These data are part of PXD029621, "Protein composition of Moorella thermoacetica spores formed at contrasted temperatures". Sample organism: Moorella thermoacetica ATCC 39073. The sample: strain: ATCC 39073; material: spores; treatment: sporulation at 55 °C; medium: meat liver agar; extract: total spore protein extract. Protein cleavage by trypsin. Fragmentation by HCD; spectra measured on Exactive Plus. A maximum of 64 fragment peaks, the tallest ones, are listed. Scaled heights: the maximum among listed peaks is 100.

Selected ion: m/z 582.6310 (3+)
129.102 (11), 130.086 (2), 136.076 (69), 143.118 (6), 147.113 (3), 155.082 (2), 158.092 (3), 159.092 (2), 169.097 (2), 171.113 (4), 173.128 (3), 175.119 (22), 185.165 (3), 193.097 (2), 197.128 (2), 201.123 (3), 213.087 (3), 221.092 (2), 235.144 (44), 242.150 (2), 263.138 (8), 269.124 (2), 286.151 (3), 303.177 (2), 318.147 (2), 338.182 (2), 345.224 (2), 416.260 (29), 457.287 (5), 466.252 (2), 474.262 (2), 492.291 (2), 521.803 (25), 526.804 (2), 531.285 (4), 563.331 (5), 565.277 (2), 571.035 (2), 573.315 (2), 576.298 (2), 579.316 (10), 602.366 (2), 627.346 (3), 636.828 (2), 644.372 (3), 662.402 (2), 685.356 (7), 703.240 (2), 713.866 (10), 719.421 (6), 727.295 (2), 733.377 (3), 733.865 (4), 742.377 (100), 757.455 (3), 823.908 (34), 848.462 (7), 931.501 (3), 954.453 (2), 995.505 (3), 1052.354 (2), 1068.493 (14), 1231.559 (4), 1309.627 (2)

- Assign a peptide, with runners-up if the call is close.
  1. VYGGPDDERILDIQR, 0.99

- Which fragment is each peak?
  y13++ 742.377
imm(Y) 136.076
a2+ 235.144
y14++ 823.908
y3+ 416.260
y8++ 521.803
y1+ 175.119
y12++ 713.866
y9++ 579.316
b2+ 263.138
y11++ 685.356
y7++ 457.287
y4+ 531.285
y13-NH3++ 733.865
y13-H2O++ 733.377
y5-NH3+ 627.346
y6+ 757.455
y5+ 644.372
y1-NH3+ 158.092
y2-NH3+ 286.151
internal-PD 213.087
internal-YG 221.092
internal-YG-CO 193.097
y10++ 636.828
internal-IQ 242.150
y2+ 303.177
internal-GP 155.082

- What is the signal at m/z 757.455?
  At m/z 757.455 the ion is y6+, which denotes the last 6 residues (ILDIQR), charge 1+.

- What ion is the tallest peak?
  m/z 742.377 is assigned as y13++, that is, the last 13 residues (GGPDDERILDIQR), charge 2+.